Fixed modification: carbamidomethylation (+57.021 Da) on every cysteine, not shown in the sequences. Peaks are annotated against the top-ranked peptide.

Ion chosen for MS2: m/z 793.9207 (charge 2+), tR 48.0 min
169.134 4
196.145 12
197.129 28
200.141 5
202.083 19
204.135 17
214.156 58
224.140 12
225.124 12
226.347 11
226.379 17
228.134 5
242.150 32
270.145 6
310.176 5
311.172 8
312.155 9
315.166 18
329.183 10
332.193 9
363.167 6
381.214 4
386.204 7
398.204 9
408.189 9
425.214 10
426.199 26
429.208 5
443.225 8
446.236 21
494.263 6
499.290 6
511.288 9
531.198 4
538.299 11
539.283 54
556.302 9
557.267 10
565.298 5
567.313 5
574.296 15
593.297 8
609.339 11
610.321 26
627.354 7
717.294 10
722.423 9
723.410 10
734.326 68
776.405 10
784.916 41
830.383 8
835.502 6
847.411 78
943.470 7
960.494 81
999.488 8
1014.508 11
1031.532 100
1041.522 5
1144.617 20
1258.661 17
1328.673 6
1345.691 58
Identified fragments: 204.135 is y2; 332.193 is y3; 446.236 is y4; 574.296 is y5; 734.326 is y6; 847.411 is y7; 960.494 is y8; 1031.532 is y9; 1144.617 is y10; 1258.661 is y11; 1345.691 is y12; 242.150 is b2; 329.183 is b3; 443.225 is b4; 315.166 is y3-NH3; 429.208 is y4-NH3; 557.267 is y5-NH3; 717.294 is y6-NH3; 830.383 is y7-NH3; 943.470 is y8-NH3; 1014.508 is y9-NH3; 1328.673 is y12-NH3; 224.140 is b2-H2O; 225.124 is b2-NH3; 311.172 is b3-H2O; 312.155 is b3-NH3; 425.214 is b4-H2O; 426.199 is b4-NH3; 538.299 is b5-H2O; 539.283 is b5-NH3; 609.339 is b6-H2O; 610.321 is b6-NH3; 722.423 is b7-H2O; 723.410 is b7-NH3; 835.502 is b8-H2O; 214.156 is a2; 784.916 is prec-H2O++; 200.141 is internal-NL-CO; 202.083 is internal-SN; 228.134 is internal-NL; 386.204 is internal-SNLA; 531.198 is internal-CQNQ
Candidate sequences:
1. QLSNLALLCQNQGK (99%)
Formula: C66H115N21O22S
Calculated monoisotopic mass: 1585.8246 Da
Backbone bonds with an ion: 11 of 13
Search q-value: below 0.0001
Source protein: Kinesin light chain 2 (KLC2, Q9H0B6)
Protein positions: 326-339
Species: Homo sapiens
Residues the ladder does not order: Q1-L2, G13-K14

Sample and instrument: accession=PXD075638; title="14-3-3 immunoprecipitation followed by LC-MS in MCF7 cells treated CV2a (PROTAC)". organism=Homo sapiens. Sample details: strain: MCF7; material: cells; extract: pan-14-3-3 immunoprecipitation. The digest was prepared with trypsin. Instrument and fragmentation method: Orbitrap Exploris 480, HCD.